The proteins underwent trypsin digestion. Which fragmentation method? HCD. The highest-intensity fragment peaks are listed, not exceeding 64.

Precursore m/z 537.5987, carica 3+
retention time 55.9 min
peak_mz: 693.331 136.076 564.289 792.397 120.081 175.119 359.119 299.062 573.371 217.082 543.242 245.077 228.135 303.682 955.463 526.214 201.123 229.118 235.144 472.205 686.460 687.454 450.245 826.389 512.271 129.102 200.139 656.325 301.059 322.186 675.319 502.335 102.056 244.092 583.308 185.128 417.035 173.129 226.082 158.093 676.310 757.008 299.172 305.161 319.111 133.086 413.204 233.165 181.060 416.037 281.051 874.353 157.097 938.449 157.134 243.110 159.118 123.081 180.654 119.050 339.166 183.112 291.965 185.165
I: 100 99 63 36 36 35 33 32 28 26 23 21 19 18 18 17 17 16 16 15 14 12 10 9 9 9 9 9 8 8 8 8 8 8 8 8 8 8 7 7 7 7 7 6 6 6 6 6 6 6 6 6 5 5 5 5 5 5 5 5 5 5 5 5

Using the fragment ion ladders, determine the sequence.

At charge 3+, a precursor m/z of 537.5987 gives a neutral mass of 1609.774 Da.

Series: y; read from: C-terminus; start: water plus a proton (19.018):
y1 175.119: +156.101 = R
y2 322.186: +147.067 = F
y3 450.245: +128.059 = Q
y4 564.289: +114.044 = N
y5 693.331: +129.042 = E
y6 792.397: +99.066 = V
y7 955.463: +163.066 = Y
Remainder from the last y ion to MH+: 655.32 = a gap of unknown composition

The b ions, taken from the N-terminus, build up from a proton (1.007):
b2 245.077: +244.070 = a gap consistent with D + E, or M(+15.99) + P
b3 359.119: +114.042 = N
b4 472.205: +113.086 = L/I
b5 543.242: +71.037 = A
b6 656.325: +113.083 = L/I

So far the sequence reads (244.070 Da)NLALYVENQFR, with masses in place of the unread parts. I and L are not distinguished.

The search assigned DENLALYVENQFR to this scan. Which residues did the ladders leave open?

DE weighs 244.070, for the gap of 244.070.
Whole peptide: calculated 1609.774 Da, measured 1609.774.

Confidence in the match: almost certain, 99%
Assignments: {"immonium E": 102.056, "immonium F": 120.081, "immonium Y": 136.076, "internal-LA-28": 157.134, "y1-17": 158.093, "y1": 175.119, "internal-LA": 185.128, "internal-NL-28": 200.139, "internal-VE-28": 201.123, "a2": 217.082, "internal-EN-18": 226.082, "internal-NL": 228.135, "internal-VE": 229.118, "internal-NQ": 243.110, "internal-EN": 244.092, "b2": 245.077, "internal-NLA": 299.172, "y2-17": 305.161, "y2": 322.186, "b3": 359.119, "y3": 450.245, "b4": 472.205, "b5-17": 526.214, "b5": 543.242, "y4": 564.289, "b6": 656.325, "y5-18": 675.319, "y5-17": 676.310, "y5": 693.331, "y6": 792.397, "y7": 955.463}